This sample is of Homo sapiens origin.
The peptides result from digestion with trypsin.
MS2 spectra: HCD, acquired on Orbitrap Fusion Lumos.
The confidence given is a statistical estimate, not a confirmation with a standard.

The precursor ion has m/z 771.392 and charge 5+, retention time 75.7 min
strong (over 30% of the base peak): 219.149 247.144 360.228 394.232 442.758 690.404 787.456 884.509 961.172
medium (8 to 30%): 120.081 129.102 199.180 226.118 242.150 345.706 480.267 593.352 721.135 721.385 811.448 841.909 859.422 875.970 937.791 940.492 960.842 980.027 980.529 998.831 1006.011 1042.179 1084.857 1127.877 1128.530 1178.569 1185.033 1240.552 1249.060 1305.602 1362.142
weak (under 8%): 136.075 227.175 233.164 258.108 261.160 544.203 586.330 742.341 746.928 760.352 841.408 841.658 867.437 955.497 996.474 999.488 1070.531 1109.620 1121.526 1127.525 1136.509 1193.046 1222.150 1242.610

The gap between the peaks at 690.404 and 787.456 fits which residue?
The step is 97.052; proline (P) has residue mass 97.053 and matches it.

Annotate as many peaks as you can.
120.081 F immonium, 136.075 Y immonium, 199.180 internal-LL-CO, 219.149 a2, 226.118 internal-PQ, 227.175 internal-LL, 233.164 internal-FL-CO, 242.150 internal-LQ, 247.144 b2, 258.108 internal-QE, 261.160 internal-FL, 345.706 y6++, 360.228 b3, 394.232 y7++, 442.758 y8++, 480.267 y4, 593.352 y5, 690.404 y6, 746.928 y13++, 787.456 y7, 811.448 y14++, 875.970 y15++, 884.509 y8, 940.492 y16++, 998.831 y25+++, 1006.011 y17++, 1070.531 y18++, 1084.857 y27+++, 1109.620 y10, 1178.569 y20++, 1242.610 y21++

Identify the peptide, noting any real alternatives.
VFLLQEELAYYKSEEMEEENRIPQPPPIAHPR
Confidence: very high

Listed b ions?
b2 and b3.

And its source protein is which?
RILP-like protein 1 (RILPL1, Q5EBL4), residues 313 to 344.